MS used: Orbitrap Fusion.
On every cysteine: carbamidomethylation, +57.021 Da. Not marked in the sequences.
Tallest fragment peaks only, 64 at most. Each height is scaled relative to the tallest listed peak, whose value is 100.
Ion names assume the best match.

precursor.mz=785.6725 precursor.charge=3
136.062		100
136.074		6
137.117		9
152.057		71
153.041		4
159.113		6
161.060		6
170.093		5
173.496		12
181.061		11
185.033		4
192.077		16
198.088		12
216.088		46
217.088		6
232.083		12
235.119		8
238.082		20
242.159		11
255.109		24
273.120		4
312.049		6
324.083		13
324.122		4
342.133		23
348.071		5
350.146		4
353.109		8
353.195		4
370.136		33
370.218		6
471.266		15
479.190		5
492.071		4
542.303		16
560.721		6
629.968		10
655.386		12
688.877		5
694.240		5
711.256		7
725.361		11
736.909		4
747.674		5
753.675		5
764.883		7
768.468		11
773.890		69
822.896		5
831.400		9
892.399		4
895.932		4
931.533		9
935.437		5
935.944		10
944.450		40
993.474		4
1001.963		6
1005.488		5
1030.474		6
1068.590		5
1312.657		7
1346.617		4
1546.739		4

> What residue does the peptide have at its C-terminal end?
Lysine, written K.

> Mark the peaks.
y_2 = 242.159; y_3 = 370.218; y_4 = 471.266; y_5 = 542.303; y_6 = 655.386; y_7 = 768.468; y_8 = 931.533; y_9 = 1068.590; y_11 = 1312.657; y_12²⁺ = 725.361; y_13²⁺ = 773.890; y_14²⁺ = 831.400; y_15²⁺ = 895.932; y_16²⁺ = 944.450; y_17²⁺ = 1001.963; y_18²⁺ = 1030.474; y_1-H2O = 137.117; y_3-NH3 = 353.195; y_13-H2O²⁺ = 764.883; y_14-NH3²⁺ = 822.896; y_16-H2O²⁺ = 935.437; y_16-NH3²⁺ = 935.944; b_2-H3PO4 = 198.088; b_3-H3PO4 = 255.109; b_4-H3PO4 = 370.136; b_7-H3PO4 = 711.256; int(PH) = 235.119; int(DPE-H2O) = 324.122; int(DPE) = 342.133; int(DPH) = 350.146; int(EDPH) = 479.190; imm. Y = 136.074

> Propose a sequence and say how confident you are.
{"S[Phospho]QGDPEDPHDEHYLLATQSK[Label:13C(6)15N(2)]": "99%"}

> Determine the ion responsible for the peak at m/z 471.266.
At m/z 471.266 the ion is y_4, which denotes the last 4 residues (TQSK), charge 1+.

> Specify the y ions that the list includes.
y2, y3, y4, y5, y6, y7, y8, y9, y11, y12, y13, y14, y15, y16, y17 and y18.